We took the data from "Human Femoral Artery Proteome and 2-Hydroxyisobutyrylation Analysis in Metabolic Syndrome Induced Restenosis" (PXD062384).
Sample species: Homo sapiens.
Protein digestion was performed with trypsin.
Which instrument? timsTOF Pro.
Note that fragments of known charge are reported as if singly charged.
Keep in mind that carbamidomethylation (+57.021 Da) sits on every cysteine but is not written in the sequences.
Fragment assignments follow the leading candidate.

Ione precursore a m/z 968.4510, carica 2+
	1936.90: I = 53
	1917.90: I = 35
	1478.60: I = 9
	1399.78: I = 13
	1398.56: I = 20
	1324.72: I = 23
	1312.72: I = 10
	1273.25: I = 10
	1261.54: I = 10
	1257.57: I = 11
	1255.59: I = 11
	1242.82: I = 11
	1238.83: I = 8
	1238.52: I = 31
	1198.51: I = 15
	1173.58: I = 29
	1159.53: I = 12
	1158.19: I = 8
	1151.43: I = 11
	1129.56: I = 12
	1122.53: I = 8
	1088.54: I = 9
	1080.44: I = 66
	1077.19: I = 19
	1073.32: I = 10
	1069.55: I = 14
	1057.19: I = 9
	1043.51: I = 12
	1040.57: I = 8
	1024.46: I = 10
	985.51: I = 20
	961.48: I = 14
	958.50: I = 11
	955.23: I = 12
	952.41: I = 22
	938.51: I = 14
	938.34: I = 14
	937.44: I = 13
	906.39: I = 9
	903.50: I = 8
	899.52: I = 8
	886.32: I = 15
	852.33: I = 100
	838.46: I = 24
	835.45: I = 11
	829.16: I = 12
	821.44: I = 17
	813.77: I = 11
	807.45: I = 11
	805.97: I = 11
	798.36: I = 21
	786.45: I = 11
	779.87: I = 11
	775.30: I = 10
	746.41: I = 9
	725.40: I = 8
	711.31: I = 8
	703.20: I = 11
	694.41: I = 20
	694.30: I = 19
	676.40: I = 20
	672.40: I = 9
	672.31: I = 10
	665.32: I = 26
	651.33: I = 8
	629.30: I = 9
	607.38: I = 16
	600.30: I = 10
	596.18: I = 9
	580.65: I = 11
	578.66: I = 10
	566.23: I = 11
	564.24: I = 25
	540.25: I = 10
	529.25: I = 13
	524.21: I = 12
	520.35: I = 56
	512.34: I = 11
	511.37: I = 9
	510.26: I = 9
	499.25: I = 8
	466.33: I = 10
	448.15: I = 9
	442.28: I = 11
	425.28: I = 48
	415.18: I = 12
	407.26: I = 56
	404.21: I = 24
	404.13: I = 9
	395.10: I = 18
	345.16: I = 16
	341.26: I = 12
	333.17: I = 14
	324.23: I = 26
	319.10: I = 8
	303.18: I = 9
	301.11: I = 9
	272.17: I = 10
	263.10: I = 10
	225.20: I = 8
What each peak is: 225.20 (a2) | 319.10 (int(CSA)) | 324.23 (b3) | 333.17 (y3) | 404.21 (y4) | 407.26 (b4-18) | 425.28 (b4) | 520.35 (b5-18) | 564.24 (y5) | 838.46 (b8-18) | 852.33 (y7) | 985.51 (b9) | 1080.44 (y9) | 1238.52 (y11) | 1398.56 (y12)
Candidate: [Delta:H(2)C(2)]-LLATLCSAEVCQCAEGK, probable, 90%
Mods: an acetaldehyde adduct on the N-terminus
Theoretical neutral mass: 1934.8900 Da
Error: -1.3 ppm
Explained intensity: 33%
Bond coverage: 10 of 16
Measured neutral mass: 1934.887 Da
Order not fixed by the main ion series: L1-A3, S7-A8, C11-Q12, E15-K17